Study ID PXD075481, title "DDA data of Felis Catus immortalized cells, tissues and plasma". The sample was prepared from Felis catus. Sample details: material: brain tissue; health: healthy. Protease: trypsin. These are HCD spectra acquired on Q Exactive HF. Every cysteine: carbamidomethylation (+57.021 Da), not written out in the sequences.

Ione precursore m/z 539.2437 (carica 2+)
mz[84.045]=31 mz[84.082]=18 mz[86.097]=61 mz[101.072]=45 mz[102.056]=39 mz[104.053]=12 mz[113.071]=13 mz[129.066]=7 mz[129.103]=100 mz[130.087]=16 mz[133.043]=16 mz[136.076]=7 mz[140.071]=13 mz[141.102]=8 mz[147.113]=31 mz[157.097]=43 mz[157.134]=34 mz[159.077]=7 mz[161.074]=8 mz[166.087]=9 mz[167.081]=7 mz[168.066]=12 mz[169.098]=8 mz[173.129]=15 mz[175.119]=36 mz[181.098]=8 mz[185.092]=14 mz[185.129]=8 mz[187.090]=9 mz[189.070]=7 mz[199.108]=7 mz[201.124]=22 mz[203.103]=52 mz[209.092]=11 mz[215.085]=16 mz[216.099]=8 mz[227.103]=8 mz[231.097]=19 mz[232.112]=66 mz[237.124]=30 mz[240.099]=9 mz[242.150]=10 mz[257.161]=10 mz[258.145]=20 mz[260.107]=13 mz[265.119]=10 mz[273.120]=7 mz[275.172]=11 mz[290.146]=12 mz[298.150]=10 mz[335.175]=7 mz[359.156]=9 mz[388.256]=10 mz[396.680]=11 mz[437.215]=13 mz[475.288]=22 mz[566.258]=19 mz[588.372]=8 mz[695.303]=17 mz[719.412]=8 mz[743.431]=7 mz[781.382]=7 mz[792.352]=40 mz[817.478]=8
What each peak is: 129.103 -> a2, 157.097 -> b2, 792.352 -> y6, 102.056 -> E immonium, 175.119 -> y1, 84.045 -> E-H2O immonium, 258.145 -> a3, 566.258 -> y4, 695.303 -> y5, 437.215 -> y3, 290.146 -> y2, 396.680 -> y6++, 273.120 -> y2-NH3
Possible identities:
1) GVEPEEFDR: secure
Elemental formula: C46H68N12O18
Calculated monoisotopic mass: 1076.4775 Da
Residues the ladder does not order: G1-V2
Apparently also in the isolation window: TEQMISIQK [z=2] - 147.113 -> y1, 231.097 -> b2, 275.172 -> y2, 359.156 -> b3, 388.256 -> y3, 475.288 -> y4, 588.372 -> y5, 719.412 -> y6